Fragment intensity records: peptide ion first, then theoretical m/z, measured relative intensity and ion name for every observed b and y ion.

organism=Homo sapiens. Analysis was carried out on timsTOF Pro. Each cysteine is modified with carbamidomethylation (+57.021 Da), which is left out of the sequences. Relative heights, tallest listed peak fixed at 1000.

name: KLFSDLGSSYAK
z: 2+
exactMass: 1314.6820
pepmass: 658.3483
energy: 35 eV
m_z: [218.150,381.213,389.255,468.245,476.287,555.277,591.314,612.299,704.398,725.383,761.419,840.410,848.451,927.442,935.483,1074.510,1098.547,1169.584,1187.594]
rel: [161,432,714,601,403,912,341,850,630,1000,139,399,37,692,231,795,220,99,549]
assignment: ["y2","y3","b3","y4","b4","y5","b5","y6","b6","y7","b7","y8","b8","y9","b9","y10","b10","b11","y11"]

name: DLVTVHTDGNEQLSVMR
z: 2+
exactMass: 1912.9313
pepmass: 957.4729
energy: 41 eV
m_z: [328.187,733.403,938.458,976.488,1249.584]
rel: [1000,660,479,627,830]
assignment: ["b3","y6","b9","y8","y11"]

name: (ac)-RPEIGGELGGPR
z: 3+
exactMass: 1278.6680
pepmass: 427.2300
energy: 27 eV
m_z: [272.172,343.185,371.696,386.215,428.238,499.299,553.285,742.384]
rel: [216,307,555,784,362,1000,211,385]
assignment: ["y2","y7(2+)","y8(2+)","y4","y9(2+)","y5","b11(2+)","y8"]

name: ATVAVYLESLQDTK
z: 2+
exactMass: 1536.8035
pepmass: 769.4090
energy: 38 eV
m_z: [343.198,363.187,442.266,491.246,605.329,691.362,718.413,820.405,847.456,933.489,934.488,1096.552,1195.620,1266.658,1391.705]
rel: [712,966,1000,780,915,525,627,542,704,729,661,576,76,491,704]
assignment: ["b4","y3","b5","y4","b6","y6","b7","y7","b8","y8","b9","y9","y10","y11","b13"]